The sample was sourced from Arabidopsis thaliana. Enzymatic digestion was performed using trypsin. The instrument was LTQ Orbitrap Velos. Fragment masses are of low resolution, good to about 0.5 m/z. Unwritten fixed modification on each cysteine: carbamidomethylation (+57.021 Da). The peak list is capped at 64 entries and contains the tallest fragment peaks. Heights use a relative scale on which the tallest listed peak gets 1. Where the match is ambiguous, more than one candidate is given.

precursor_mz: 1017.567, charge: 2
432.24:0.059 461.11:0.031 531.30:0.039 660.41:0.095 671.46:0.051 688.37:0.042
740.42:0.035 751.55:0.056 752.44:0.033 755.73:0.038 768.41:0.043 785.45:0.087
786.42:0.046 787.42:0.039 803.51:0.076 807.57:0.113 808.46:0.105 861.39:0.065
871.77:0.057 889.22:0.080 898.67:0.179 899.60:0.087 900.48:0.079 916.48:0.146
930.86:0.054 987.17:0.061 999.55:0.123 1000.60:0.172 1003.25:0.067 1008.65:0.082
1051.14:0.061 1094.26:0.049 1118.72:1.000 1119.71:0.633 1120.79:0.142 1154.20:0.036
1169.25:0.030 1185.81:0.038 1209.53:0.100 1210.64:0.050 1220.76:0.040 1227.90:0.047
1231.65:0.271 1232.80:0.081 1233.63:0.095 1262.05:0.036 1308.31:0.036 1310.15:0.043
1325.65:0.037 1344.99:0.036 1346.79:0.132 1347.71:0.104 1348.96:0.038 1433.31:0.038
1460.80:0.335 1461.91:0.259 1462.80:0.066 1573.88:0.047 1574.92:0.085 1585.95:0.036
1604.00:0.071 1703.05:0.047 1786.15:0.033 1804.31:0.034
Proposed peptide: LFSLINDLPTLFEVVTGR
Certainty: 0.99
PTMs: none
Elemental formula: C95H152N22O27
Matched intensity: 62%
Cleavages seen: 9 of 17
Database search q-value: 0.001
Precursor neutral mass: 2033.119 Da
Order taken from the database: L1-L4, P9-L11, V15-R18
Identified fragments: y4 = 432.24, y5 = 531.30, y6 = 660.41, y7 = 807.57, y10 = 1118.72, y11 = 1231.65, y12 = 1346.79, y13 = 1460.80, y14 = 1573.88, b6 = 688.37, b7 = 803.51, b8 = 916.48, b6-NH3 = 671.46, b7-H2O = 785.45, b8-H2O = 898.67, b14-NH3 = 1585.95, b16-NH3 = 1786.15, a14 = 1574.92, precursor-H2O²⁺ = 1008.65, y10 isotope = 1119.71, y11 isotope = 1232.80, y12 isotope = 1347.71, y13 isotope = 1461.91